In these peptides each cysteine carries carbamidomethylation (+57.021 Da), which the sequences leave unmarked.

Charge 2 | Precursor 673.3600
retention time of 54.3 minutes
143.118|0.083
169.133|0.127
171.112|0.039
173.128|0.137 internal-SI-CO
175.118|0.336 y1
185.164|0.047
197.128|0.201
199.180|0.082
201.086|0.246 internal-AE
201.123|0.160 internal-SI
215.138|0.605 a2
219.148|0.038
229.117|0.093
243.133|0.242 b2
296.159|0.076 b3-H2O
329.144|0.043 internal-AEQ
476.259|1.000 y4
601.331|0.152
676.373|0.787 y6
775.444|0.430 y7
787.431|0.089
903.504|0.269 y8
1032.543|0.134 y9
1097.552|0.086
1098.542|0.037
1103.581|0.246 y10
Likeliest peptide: EIAEQVSIPGFR
ID confidence: 99%
Mods: none; Chemical formula: C60H96N16O19; Calculated mass: 1344.7038 Da; Intensity explained: 81%; Order not shown by the fragments: E1-I2, S7-I8, P9-F11

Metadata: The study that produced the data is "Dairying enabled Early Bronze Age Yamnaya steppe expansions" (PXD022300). Sample details: organism: Homo sapiens; material: dental calculus (ancient). Digestion of the proteins employed trypsin. Instrument used: Q Exactive HF.